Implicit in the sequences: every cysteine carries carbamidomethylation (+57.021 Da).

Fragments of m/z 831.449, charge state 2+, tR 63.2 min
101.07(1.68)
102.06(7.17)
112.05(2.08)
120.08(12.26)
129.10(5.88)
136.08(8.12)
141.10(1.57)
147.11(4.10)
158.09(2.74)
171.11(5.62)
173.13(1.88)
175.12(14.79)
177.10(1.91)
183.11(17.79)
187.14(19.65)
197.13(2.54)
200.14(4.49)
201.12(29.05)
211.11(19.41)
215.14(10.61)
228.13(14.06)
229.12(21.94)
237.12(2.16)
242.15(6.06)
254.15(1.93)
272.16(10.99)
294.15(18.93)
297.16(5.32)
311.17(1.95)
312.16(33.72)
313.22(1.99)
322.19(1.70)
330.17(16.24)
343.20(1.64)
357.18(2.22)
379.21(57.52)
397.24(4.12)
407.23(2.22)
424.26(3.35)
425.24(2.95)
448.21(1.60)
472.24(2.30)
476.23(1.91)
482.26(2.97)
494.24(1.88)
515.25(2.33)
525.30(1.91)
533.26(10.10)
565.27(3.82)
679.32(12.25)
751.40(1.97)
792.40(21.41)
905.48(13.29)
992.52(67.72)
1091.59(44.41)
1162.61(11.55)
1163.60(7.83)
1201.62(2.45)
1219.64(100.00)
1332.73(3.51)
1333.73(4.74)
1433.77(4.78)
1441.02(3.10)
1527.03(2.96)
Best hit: EVTIGAVSLLNADGFR (confidence 0.99)
Modifications: none | Theoretical neutral mass: 1660.8784 Da | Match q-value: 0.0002 | Protein match: Efflux pump component MtrF (mtrF, S5ZWF5) | Observed mass: 1660.883 Da
Marked peaks: 175.12 -> y1 +R, 322.19 -> y2 +F, 379.21 -> y3 +G, 494.24 -> y4 +D, 565.27 -> y5 +A, 679.32 -> y6 +N, 792.40 -> y7 +L, 905.48 -> y8 +L, 992.52 -> y9 +S, 1091.59 -> y10 +V, 1162.61 -> y11 +A, 1219.64 -> y12 +G, 1332.73 -> y13 +I, 1433.77 -> y14 +T, 229.12 -> b2 +EV, 330.17 -> b3 +T, 158.09 -> y1-NH3, 476.23 -> y4-H2O, 211.11 -> b2-H2O, 312.16 -> b3-H2O, 425.24 -> b4-H2O, 482.26 -> b5-H2O, 102.06 -> a1, 201.12 -> a2, 171.11 -> internal IG, 187.14 -> internal TI-CO, 197.13 -> internal TI-H2O, 200.14 -> internal LN-CO, 215.14 -> internal TI, 228.13 -> internal LN, 242.15 -> internal IGA, 254.15 -> internal TIG-H2O, 272.16 -> internal TIG, 343.20 -> internal TIGA, 120.08 -> immonium F, 1333.73 -> y13 M+1

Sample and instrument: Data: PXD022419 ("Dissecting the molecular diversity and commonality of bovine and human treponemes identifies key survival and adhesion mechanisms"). Sample details: organism: Treponema pedis; material: cell pellet. Proteolysis was carried out with trypsin. Measurements were performed with Q Exactive as the instrument.